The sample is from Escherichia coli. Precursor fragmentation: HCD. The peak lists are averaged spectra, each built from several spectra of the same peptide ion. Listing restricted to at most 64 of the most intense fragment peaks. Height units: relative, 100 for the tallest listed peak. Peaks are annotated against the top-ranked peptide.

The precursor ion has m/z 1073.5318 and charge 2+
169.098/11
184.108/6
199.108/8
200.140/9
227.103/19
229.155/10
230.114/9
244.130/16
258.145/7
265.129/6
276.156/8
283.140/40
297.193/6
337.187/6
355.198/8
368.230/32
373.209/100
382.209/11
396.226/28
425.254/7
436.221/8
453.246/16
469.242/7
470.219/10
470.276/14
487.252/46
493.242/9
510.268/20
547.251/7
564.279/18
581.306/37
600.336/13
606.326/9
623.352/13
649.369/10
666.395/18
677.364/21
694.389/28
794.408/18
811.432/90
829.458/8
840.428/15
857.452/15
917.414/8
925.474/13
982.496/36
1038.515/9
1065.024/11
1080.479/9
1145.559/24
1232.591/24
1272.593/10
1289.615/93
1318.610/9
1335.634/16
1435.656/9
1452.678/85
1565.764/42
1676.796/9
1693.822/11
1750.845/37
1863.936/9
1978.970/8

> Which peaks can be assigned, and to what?
  169.098 b2
  199.108 internal PE-CO
  227.103 internal PE
  258.145 y2-H2O
  265.129 b3-H2O
  276.156 y2
  283.140 b3
  355.198 y3-H2O
  368.230 a4
  373.209 y3
  382.209 internal PNLG
  396.226 b4
  425.254 a5
  436.221 b5-NH3
  453.246 b5
  469.242 y4-H2O
  487.252 y4
  510.268 internal PNLGQ
  564.279 b6-NH3
  581.306 b6
  600.336 y5
  623.352 internal PNLGQL
  666.395 a7
  677.364 b7-NH3
  694.389 b7
  794.408 y7-NH3
  811.432 y7
  829.458 a8
  840.428 b8-NH3
  857.452 b8
  925.474 y8
  982.496 y9
  1065.024 parent-NH3++
  1145.559 y10
  1232.591 y11
  1272.593 y12-NH3
  1289.615 y12
  1318.610 b13-NH3
  1335.634 b13
  1435.656 y13-NH3
  1452.678 y13
  1565.764 y14
  1676.796 y15-NH3
  1693.822 y15
  1750.845 y16
  1863.936 y17

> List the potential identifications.
- APNLGQLYGSYGNPNLNPEK	99%